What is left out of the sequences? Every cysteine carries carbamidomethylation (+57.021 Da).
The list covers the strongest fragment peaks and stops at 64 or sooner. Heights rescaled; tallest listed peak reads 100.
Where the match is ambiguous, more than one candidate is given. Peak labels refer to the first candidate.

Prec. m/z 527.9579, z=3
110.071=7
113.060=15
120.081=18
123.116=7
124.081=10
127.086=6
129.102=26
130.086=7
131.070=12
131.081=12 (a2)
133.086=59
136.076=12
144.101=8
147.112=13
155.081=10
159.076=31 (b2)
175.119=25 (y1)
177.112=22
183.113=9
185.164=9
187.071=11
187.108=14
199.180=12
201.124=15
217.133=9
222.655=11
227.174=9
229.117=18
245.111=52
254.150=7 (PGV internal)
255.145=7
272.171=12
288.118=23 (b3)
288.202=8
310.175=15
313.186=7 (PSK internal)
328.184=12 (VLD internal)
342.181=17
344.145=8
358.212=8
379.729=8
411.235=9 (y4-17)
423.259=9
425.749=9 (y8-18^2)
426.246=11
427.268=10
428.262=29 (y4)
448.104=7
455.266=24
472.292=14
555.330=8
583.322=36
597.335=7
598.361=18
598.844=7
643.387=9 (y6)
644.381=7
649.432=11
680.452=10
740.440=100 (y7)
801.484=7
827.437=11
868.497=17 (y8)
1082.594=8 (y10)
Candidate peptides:
#1 TGEVLDVQPSKPGVR, 0.99
Mods: none; Molecular formula: C68H116N20O23; Bond coverage: 8 of 14; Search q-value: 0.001; Protein: D-amino acid dehydrogenase (MSMEI_6126, I7GFL7); Protein positions: 228-242; Protein's organism: Mycolicibacterium smegmatis; Order not fixed by the main ion series: T1-G2, V4-L5, D6-V7, S10-K11, P12-V14

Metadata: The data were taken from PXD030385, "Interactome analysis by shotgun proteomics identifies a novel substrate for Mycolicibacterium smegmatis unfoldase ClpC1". The sample is from Mycolicibacterium smegmatis MC2 155. Experimental condition: strain: MC2155; treatment: anti-FLAG co-immunoprecipitation. Proteins were cut into peptides with trypsin. These spectra were measured on Q Exactive.